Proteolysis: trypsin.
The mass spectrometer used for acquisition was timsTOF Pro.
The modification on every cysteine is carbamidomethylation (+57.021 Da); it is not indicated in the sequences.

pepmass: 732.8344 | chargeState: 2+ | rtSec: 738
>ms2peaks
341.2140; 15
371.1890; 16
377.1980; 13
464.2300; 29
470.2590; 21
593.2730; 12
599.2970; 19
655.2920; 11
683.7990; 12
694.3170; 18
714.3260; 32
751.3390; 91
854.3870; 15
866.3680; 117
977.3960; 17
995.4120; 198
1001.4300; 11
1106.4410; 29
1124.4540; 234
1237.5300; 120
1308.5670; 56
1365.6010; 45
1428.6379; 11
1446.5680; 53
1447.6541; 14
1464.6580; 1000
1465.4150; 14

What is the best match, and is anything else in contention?
VGALEEDGTESTEK - 0.99

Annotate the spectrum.
- precursor, 1464.6580
- y10, 1124.4540
- y9, 995.4120
- y11, 1237.5300
- y8, 866.3680
- y7, 751.3390
- y12, 1308.5670
- y13, 1365.6010
- b7, 714.3260
- y10-H2O, 1106.4410
- y4, 464.2300
- b5, 470.2590
- b6, 599.2970
- y6, 694.3170
- y9-H2O, 977.3960
- internal GALE, 371.1890
- b4, 341.2140
- b9-H2O, 854.3870
- y3, 377.1980
- y5, 593.2730
- b10, 1001.4300

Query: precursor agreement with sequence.
Calculation gives m/z 732.8387, hence an error of -5.8 ppm.

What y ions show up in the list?
y3, y4, y5, y6, y7, y8, y9, y10, y11, y12 and y13.